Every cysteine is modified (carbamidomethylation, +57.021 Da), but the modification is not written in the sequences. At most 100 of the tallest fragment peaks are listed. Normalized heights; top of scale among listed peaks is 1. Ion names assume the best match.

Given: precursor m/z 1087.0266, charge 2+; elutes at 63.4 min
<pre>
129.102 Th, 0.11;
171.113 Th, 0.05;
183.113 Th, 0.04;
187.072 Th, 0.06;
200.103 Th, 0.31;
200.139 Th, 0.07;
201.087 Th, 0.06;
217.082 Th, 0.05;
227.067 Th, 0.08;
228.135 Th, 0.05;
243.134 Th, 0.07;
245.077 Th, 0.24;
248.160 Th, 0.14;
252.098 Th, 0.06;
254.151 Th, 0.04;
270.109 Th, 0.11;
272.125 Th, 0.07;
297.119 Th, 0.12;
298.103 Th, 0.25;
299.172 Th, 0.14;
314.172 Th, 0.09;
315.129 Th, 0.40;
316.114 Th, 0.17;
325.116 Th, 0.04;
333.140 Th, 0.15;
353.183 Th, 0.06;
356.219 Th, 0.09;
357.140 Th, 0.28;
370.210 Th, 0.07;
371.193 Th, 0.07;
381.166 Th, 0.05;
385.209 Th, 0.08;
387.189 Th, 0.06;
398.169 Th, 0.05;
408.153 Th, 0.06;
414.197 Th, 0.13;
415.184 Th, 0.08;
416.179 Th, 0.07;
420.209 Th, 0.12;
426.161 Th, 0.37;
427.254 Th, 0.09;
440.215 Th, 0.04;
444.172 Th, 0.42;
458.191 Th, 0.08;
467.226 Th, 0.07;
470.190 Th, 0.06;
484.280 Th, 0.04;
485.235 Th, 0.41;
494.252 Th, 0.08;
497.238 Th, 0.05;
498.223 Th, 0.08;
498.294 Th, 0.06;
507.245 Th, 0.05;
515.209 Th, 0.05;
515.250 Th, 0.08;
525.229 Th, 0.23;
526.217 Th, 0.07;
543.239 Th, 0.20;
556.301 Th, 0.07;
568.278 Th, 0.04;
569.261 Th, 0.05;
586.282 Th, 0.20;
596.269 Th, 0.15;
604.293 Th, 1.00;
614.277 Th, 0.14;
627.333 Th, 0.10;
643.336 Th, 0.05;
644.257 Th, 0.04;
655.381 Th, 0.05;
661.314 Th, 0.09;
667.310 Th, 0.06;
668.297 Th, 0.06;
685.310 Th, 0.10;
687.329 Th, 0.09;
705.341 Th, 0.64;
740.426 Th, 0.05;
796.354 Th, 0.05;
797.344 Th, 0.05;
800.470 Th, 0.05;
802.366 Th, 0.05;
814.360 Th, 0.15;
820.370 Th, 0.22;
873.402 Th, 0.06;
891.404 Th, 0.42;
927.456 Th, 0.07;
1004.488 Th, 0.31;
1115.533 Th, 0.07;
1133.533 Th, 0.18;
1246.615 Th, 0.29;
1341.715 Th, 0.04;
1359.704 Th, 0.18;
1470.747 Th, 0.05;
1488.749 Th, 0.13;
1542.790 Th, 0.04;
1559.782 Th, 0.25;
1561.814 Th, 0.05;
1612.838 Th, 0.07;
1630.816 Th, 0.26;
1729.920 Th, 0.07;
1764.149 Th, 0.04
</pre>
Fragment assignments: 248.16 = y2 +KT | 420.21 = y4 +GD | 507.25 = y5 +S | 604.29 = y6 +P | 705.34 = y7 +T | 820.37 = y8 +D | 891.40 = y9 +A | 1004.49 = y10 +I | 1133.53 = y11 +E | 1246.62 = y12 +L | 1359.70 = y13 +I | 1488.75 = y14 +E | 1559.78 = y15 +A | 1630.82 = y16 +A | 245.08 = b2 +ED | 316.11 = b3 +A | 444.17 = b4 +Q | 543.24 = b5 +V | 614.28 = b6 +A | 685.31 = b7 +A | 814.36 = b8 +E | 586.28 = y6-H2O | 687.33 = y7-H2O | 873.40 = y9-H2O | 227.07 = b2-H2O | 298.10 = b3-H2O | 426.16 = b4-H2O | 525.23 = b5-H2O | 526.22 = b5-NH3 | 596.27 = b6-H2O | 667.31 = b7-H2O | 796.35 = b8-H2O | 217.08 = a2 | 416.18 = a4 | 515.25 = a5 | 171.11 = int VA | 187.07 = int DA | 200.10 = int AQ | 200.14 = int QV-CO | 201.09 = int AE | 228.14 = int QV | 243.13 = int EI | 272.13 = int AAE | 299.17 = int AQV | 314.17 = int AEI | 315.13 = int DAQ | 356.22 = int EIL | 357.14 = int PSGD | 370.21 = int AQVA | 371.19 = int VAAE | 385.21 = int AAEI | 414.20 = int DAQV | 427.25 = int AEIL | 485.24 = int PSGDK
Candidates: {"EDAQVAAEILEIADTPSGDKT": "99%"}
Formula: C91H149N23O38
Theoretical neutral mass: 2172.0434 Da
Precursor mass error: -2.2 ppm
Intensity explained: 77%
Bond coverage: 17 of 20
Observed mass: 2172.039 Da
Residues whose order the peaks leave open: E1-D2, G18-D19, K20-T21

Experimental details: The sample is from Homo sapiens. Experimental condition: clinical group: histologically normal; time: adult; material: monocytes; extract: basic reversed-phase peptide fractionation; method: basic reversed-phase fractionation, LTQ Orbitrap Elite; fraction: 24. The technique used to fragment the peptides was HCD.